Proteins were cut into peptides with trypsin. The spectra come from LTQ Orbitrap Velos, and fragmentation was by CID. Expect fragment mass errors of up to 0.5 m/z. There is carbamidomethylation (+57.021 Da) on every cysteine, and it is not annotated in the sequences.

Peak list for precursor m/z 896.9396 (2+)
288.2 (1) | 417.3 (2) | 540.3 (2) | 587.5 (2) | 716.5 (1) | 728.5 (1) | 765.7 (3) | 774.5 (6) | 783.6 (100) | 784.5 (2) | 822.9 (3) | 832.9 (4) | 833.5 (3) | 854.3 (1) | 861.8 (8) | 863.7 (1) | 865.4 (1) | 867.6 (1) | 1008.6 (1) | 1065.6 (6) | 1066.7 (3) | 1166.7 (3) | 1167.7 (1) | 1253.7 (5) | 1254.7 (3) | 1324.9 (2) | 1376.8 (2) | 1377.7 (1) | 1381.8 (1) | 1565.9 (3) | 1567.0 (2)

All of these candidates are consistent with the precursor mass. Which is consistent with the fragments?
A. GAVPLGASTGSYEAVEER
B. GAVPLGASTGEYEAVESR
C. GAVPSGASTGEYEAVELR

Answer: C

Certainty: 0.99
Fragment matches: y15²⁺ (783.6), y15-H2O²⁺ (774.5), y9 (1065.6), y11 (1253.7), y16²⁺ (832.9), y15 (1565.9), y10 (1166.7), y11 iso1 (1254.7), y9 iso1 (1066.7), y3 (417.3), b15 (1376.8), y15 iso1 (1567.0), b7 (540.3), y5 (587.5), y6 (716.5), y2 (288.2), b15 iso1 (1377.7), y10 iso1 (1167.7), b9 (728.5), y8 (1008.6), y13 (1381.8)